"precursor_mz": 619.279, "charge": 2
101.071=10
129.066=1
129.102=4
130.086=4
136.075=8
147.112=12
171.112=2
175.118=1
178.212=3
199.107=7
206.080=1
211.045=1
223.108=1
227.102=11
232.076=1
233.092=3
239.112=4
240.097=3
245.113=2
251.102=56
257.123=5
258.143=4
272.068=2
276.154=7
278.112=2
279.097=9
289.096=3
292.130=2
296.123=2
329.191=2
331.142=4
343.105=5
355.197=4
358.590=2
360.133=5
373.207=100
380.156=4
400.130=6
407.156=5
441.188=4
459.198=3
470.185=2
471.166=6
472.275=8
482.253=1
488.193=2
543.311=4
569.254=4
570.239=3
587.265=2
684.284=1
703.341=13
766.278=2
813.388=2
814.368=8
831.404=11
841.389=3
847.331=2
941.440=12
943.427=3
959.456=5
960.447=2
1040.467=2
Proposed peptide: DYQQC[Carbamidomethyl]AVPEK, 0.99
Modifications: carbamidomethylation on C5
Elemental formula: C52H80N14O19S
Monoisotopic mass: 1236.5445 Da
Share of listed intensity explained: 81%
Bond coverage: 8 of 9
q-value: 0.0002
Neutral mass: 1236.543 Da
Stretches of unproven order: D1-Y2
Explained peaks: 147.112 (y1) | 276.154 (y2) | 373.207 (y3) | 472.275 (y4) | 543.311 (y5) | 703.341 (y6) | 831.404 (y7) | 959.456 (y8) | 279.097 (b2) | 407.156 (b3) | 766.278 (b6) | 129.102 (y1-H2O) | 130.086 (y1-NH3) | 258.143 (y2-H2O) | 355.197 (y3-H2O) | 813.388 (y7-H2O) | 814.368 (y7-NH3) | 941.440 (y8-H2O) | 847.331 (b7-H2O) | 251.102 (a2) | 171.112 (AV internal) | 199.107 (PE-CO internal) | 227.102 (PE internal) | 232.076 (C[Carbamidomethyl]A internal) | 257.123 (QQ internal) | 289.096 (QC[Carbamidomethyl] internal) | 292.130 (YQ internal) | 331.142 (C[Carbamidomethyl]AV internal) | 360.133 (QC[Carbamidomethyl]A internal) | 459.198 (QC[Carbamidomethyl]AV internal) | 488.193 (QQC[Carbamidomethyl]A internal) | 101.071 (Q immonium) | 136.075 (Y immonium)

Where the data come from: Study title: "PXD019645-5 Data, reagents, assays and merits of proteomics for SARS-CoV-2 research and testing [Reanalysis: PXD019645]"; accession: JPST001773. Protein digestion was performed with trypsin. The mass spectrometer was Orbitrap Fusion Lumos.